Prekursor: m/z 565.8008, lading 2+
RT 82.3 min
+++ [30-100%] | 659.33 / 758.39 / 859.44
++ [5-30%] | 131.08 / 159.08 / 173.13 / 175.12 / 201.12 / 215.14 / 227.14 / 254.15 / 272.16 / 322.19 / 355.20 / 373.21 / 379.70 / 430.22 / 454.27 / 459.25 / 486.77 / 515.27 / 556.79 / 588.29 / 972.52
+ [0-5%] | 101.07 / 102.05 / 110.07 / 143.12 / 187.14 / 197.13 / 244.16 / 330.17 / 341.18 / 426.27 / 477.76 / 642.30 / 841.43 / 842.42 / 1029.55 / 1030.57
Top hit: TGLTVAEHFR
P(correct): 99%
Mods: none | Calculated mass: 1129.5880 Da | Precursor error: -0.8 ppm | Bonds covered: 9 of 9 | Precursor neutral mass: 1129.587 Da | Residues whose order the peaks leave open: none
Labelled peaks:
175.12 → y1
322.19 → y2
459.25 → y3
588.29 → y4
659.33 → y5
330.17 → y5 2+
758.39 → y6
379.70 → y6 2+
859.44 → y7
430.22 → y7 2+
972.52 → y8
486.77 → y8 2+
1029.55 → y9
515.27 → y9 2+
159.08 → b2
272.16 → b3
373.21 → b4
642.30 → y5-NH3
841.43 → y7-H2O
842.42 → y7-NH3
477.76 → y8-H2O 2+
254.15 → b3-H2O
355.20 → b4-H2O
454.27 → b5-H2O
131.08 → a2
244.16 → a3
556.79 → parent-H2O 2+
173.13 → int. TV-CO
187.14 → int. LT-CO
197.13 → int. LT-H2O
201.12 → int. TV
215.14 → int. LT
102.05 → imm E
110.07 → imm H

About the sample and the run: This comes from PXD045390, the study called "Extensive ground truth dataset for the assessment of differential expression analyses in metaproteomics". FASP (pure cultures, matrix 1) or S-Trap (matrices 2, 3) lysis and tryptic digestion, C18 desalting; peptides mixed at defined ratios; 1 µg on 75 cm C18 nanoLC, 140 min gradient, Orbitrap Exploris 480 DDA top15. Proteins were digested with trypsin. Data were collected with HCD fragmentation on Orbitrap Exploris 480.